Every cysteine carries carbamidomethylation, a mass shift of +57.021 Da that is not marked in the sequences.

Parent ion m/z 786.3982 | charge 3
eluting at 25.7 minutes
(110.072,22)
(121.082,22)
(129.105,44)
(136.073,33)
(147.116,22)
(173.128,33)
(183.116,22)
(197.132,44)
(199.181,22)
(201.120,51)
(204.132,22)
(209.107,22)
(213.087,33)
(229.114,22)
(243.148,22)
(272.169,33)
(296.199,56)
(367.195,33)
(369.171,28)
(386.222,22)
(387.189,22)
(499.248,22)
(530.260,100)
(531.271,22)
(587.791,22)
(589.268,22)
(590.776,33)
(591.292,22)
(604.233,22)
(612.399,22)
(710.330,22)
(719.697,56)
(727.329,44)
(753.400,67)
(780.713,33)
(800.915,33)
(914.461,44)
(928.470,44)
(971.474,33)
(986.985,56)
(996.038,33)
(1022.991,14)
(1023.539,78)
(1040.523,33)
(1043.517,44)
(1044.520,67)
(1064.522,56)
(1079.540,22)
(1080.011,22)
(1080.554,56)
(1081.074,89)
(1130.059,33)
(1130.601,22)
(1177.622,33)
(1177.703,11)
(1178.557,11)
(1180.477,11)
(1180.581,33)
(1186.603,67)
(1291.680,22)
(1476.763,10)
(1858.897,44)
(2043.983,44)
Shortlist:
  VTIANAHDELIHDAVLDYYGK (0.99)
Mods: none
Mass error: +1.2 ppm
Backbone bonds with an ion: 11 of 20
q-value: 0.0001
Precursor neutral mass: 2356.173 Da
Order taken from the database: V1-T2, A6-L10, A14-D17, G20-K21
Peak assignments: 110.072 = imm. H, 136.073 = imm. Y, 173.128 = a2, 183.116 = b2-H2O, 201.120 = b2, 204.132 = y2, 296.199 = b3-H2O, 367.195 = y3, 530.260 = y4, 590.776 = y10++, 780.713 = p-NH3+++, 914.461 = b17++, 928.470 = y8, 986.985 = y17++, 1043.517 = y9, 1064.522 = b10, 1177.622 = b11, 1180.581 = y10, 1858.897 = y16, 2043.983 = y18

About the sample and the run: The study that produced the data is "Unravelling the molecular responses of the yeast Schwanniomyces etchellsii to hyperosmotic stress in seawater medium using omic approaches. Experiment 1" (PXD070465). Protein digestion was performed with trypsin. Spectra from TripleTOF 6600+.